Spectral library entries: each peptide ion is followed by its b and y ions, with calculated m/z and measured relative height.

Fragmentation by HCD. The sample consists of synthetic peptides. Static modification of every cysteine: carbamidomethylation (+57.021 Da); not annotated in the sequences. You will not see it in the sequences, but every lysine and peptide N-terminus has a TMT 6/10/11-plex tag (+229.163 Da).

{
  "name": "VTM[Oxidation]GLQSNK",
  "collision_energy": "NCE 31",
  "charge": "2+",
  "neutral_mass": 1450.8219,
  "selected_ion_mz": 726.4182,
  "ms2": [[329.239,100,"b1"],[376.276,28,"y1"],[430.286,33,"b2"],[490.319,16,"y2"],[562.303,9,"y8++"],[577.351,47,"y3"],[634.343,9,"b4"],[705.409,41,"y4"],[747.427,20,"b5"],[818.493,8,"y5"],[875.515,51,"y6"],[962.518,4,"b7"],[1022.550,13,"y7"],[1076.561,12,"b8"],[1123.598,49,"y8"]]
}

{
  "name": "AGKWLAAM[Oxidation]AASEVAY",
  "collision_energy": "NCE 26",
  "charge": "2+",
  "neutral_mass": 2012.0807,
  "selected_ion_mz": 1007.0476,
  "ms2": [[182.081,2,"y1"],[253.118,2,"y2"],[301.207,2,"b1"],[352.187,1,"y3"],[578.866,5,"b7++"],[652.383,8,"b8++"],[687.902,13,"b9++"],[715.487,2,"b3"],[723.421,30,"b10++"],[766.937,19,"b11++"],[831.458,87,"b12++"],[880.992,100,"b13++"],[901.566,2,"b4"],[916.511,74,"b14++"],[1014.650,5,"b5"],[1085.687,4,"b6"],[1156.724,3,"b7"],[1303.760,1,"b8"],[1374.797,1,"b9"],[1445.834,1,"b10"]]
}

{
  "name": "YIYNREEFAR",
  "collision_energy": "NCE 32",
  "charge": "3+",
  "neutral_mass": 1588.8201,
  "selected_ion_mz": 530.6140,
  "ms2": [[175.119,71,"y1"],[246.156,11,"y2"],[393.234,64,"b1"],[404.209,7,"y6++"],[461.230,3,"y7++"],[470.266,28,"b5++"],[506.318,70,"b2"],[522.267,39,"y4"],[534.787,15,"b6++"],[542.762,11,"y8++"],[599.309,100,"b7++"],[651.310,43,"y5"],[669.381,30,"b3"],[672.843,67,"b8++"],[708.361,81,"b9++"],[783.424,10,"b4"]]
}

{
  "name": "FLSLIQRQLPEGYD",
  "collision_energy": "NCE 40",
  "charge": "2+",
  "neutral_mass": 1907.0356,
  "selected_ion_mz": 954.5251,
  "ms2": [[377.239,100,"b1"],[490.323,41,"b2"],[544.345,35,"b7++"],[577.355,55,"b3"],[580.225,29,"y5"],[608.374,23,"b8++"],[690.439,83,"b4"],[803.523,44,"b5"],[931.581,32,"b6"],[1087.682,10,"b7"],[1331.695,8,"y11"],[1418.727,14,"y12"],[1531.812,12,"y13"]]
}

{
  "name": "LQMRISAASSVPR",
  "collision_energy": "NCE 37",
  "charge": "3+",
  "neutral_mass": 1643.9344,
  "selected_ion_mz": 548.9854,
  "ms2": [[175.119,49,"y1"],[272.172,27,"y2"],[343.254,20,"b1"],[371.240,4,"y3"],[379.731,42,"b4++"],[436.273,3,"b5++"],[458.272,17,"y4"],[471.313,47,"b2"],[479.789,5,"b6++"],[515.307,15,"b7++"],[522.301,7,"y10++"],[545.304,38,"y5"],[550.826,13,"b8++"],[587.822,6,"y11++"],[594.342,36,"b9++"],[602.353,19,"b3"],[616.341,48,"y6"],[637.858,100,"b10++"],[651.851,16,"y12++"],[687.378,60,"y7"],[774.410,64,"y8"],[887.495,34,"y9"],[1274.709,10,"b10"]]
}

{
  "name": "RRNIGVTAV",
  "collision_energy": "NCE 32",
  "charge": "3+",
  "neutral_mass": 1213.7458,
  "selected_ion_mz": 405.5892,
  "ms2": [[118.086,61,"y1"],[189.123,22,"y2"],[271.690,1,"b2++"],[328.711,6,"b3++"],[385.253,1,"b4++"],[413.764,22,"b5++"],[463.298,35,"b6++"],[513.822,100,"b7++"],[549.341,54,"b8++"]]
}

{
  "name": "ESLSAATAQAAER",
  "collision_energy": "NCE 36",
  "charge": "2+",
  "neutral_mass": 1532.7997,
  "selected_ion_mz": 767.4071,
  "ms2": [[175.119,100,"y1"],[304.162,8,"y2"],[359.213,81,"b1"],[375.199,10,"y3"],[446.236,75,"y4"],[544.788,2,"y11++"],[559.329,36,"b3"],[574.294,9,"y5"],[645.331,17,"y6"],[646.361,52,"b4"],[717.398,52,"b5"],[746.379,25,"y7"],[788.435,63,"b6"],[817.416,29,"y8"],[888.453,35,"y9"],[889.483,47,"b7"],[960.520,31,"b8"],[975.485,70,"y10"],[1088.569,55,"y11"],[1159.616,16,"b10"],[1175.601,84,"y12"],[1230.653,11,"b11"],[1359.695,26,"b12"]]
}

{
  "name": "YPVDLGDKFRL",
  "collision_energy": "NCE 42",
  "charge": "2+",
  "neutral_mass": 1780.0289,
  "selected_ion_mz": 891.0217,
  "ms2": [[393.234,100,"b1"],[539.335,12,"y7++"],[589.355,6,"b3"],[646.382,16,"y9++"],[694.909,10,"y10++"],[704.382,36,"b4"],[792.529,68,"y4"],[964.578,37,"y6"],[989.514,15,"b7"],[1077.662,64,"y7"],[1192.689,8,"y8"],[1388.810,52,"y10"]]
}

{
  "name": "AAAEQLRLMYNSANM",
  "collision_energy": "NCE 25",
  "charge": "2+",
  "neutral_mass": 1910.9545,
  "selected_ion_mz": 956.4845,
  "ms2": [[264.101,12,"y2"],[301.207,19,"b1"],[335.138,3,"y3"],[372.244,18,"b2"],[443.282,12,"b3"],[485.288,5,"b7++"],[536.213,5,"y5"],[541.830,5,"b8++"],[572.324,20,"b4"],[607.350,7,"b9++"],[688.882,8,"b10++"],[699.277,9,"y6"],[700.383,9,"b5"],[745.903,22,"b11++"],[789.419,36,"b12++"],[813.467,9,"b6"],[824.938,67,"b13++"],[881.959,100,"b14++"],[1082.652,5,"b8"],[1099.502,4,"y9"],[1212.586,6,"y10"],[1213.693,12,"b9"],[1340.645,7,"y11"],[1611.762,5,"y14"]]
}

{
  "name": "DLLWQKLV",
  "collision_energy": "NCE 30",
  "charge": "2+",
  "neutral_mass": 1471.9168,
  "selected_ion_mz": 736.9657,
  "ms2": [[345.197,32,"b1"],[458.281,28,"b2"],[571.365,42,"b3"],[588.428,17,"y3"],[621.884,65,"b6++"],[678.426,100,"b7++"],[716.487,25,"y4"],[757.445,16,"b4"],[885.503,13,"b5"],[902.566,30,"y5"],[1015.650,15,"y6"],[1128.734,17,"y7"]]
}